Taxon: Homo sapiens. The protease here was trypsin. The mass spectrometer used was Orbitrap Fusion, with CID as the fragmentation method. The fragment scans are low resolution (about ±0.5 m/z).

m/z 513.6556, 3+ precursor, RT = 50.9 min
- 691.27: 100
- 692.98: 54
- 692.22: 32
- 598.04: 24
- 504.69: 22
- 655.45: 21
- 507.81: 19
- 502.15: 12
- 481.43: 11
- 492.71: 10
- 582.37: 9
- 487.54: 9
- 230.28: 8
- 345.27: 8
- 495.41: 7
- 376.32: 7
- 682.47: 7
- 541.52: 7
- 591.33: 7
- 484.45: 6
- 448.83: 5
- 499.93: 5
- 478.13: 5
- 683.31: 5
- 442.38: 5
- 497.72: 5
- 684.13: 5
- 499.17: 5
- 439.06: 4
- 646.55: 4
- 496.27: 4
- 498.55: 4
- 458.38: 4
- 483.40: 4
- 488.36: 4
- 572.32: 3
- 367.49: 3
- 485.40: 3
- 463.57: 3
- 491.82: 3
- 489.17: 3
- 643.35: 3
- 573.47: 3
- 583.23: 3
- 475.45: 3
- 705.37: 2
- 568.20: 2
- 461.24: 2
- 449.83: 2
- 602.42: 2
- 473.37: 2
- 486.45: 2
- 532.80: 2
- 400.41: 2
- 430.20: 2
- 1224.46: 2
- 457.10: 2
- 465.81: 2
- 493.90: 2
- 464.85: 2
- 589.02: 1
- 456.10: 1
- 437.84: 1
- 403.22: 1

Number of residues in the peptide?
It has 7 residues.

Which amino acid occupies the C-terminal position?
Lysine (K).

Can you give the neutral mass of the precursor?
1537.945 Da, which is the difference m/z − 1.00728 multiplied by 3.

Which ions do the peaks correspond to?
376.32 y1
367.49 y2^2
448.83 y3^2
484.45 y4^2
541.52 y5^2
598.04 y6^2
345.27 b1
458.38 b2
572.32 b3
643.35 b4
582.37 b6^2
507.81 parent-H2O^3

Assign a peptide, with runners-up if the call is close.
(+229.16)-DLNAYK(+229.16)K(+229.16) (99%)